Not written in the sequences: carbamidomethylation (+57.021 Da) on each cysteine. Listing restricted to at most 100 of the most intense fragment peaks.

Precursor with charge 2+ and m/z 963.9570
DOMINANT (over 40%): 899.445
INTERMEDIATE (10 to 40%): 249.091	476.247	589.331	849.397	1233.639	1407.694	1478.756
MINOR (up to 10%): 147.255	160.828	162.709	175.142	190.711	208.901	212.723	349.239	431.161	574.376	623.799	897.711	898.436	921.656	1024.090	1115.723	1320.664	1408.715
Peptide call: M(+15.99)TEAASSSGSVNTVISQNK (confidence 90%)
Modifications: oxidation on M1
Calculated monoisotopic mass: 1925.9000 Da
Bond coverage: 7 of 18
From protein: Uncharacterized protein LOC113505626 isoform X1 (LOC113505626, A0A7E5WTR7)
Species: Trichoplusia ni
Measured neutral mass: 1925.899 Da
Stretches of unproven order: M1-T2, E3-A4, S8-V14, S16-K19
Peaks accounted for: [(249.09, "b2"), (431.16, "b4-H2O"), (476.25, "y4"), (589.33, "y5"), (1233.64, "y12"), (1320.66, "y13"), (1407.69, "y14"), (1478.76, "y15")]

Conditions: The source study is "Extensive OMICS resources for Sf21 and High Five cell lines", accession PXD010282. The study covers Spodoptera frugiperda and Trichoplusia ni. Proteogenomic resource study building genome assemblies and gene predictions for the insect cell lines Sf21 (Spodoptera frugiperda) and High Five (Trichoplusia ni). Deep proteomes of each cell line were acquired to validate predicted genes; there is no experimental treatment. Sample details: strain: High Five; material: cells; extract: tryptic peptides, high pH reversed-phase prefractionated; method: MaxQuant Andromeda peak list, HCD FTMS. The digesting enzyme was trypsin. Fragment m/z values are singly charged equivalents where a charge could be assigned, and as recorded otherwise.